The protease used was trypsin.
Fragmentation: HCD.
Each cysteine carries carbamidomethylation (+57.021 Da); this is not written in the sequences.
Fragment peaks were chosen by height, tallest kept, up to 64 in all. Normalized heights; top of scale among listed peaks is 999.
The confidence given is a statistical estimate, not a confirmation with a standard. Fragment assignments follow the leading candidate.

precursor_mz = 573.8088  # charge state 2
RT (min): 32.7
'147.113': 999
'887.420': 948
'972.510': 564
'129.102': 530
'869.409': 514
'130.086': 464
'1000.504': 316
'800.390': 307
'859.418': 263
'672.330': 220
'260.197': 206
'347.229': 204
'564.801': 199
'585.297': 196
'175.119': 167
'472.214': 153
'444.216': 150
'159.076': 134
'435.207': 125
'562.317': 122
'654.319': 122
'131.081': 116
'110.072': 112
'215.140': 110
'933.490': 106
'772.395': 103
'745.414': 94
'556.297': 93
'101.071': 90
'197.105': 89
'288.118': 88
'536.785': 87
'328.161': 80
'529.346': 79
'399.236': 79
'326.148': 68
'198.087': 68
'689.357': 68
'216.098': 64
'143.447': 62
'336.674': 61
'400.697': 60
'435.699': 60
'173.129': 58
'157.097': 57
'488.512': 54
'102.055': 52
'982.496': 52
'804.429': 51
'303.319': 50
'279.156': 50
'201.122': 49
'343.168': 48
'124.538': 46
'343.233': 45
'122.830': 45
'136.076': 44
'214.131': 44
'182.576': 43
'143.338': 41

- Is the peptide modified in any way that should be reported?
  No, nothing to report.

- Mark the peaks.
  147.11	y1 +K
260.20	y2 +I
347.23	y3 +S
562.32	y5 +SQ
933.49	y8 +EEI
214.13	b2 +GR
343.17	b3 +E
472.21	b4 +E
585.30	b5 +I
672.33	b6 +S
336.67	b6++
800.39	b7 +Q
400.70	b7++
887.42	b8 +S
444.22	b8++
1000.50	b9 +I
129.10	y1-H2O
130.09	y1-NH3
536.79	y9-NH3++
197.11	b2-NH3
326.15	b3-NH3
654.32	b6-H2O
869.41	b8-H2O
435.21	b8-H2O++
435.70	b8-NH3++
982.50	b9-H2O
772.40	a7
972.51	a9
564.80	parent-H2O++
173.13	internal IS-CO
198.09	internal SQ-H2O
201.12	internal IS
216.10	internal SQ
101.07	imm Q
102.06	imm E

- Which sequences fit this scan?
  GREEISQSIK
Estimated confidence: 0.99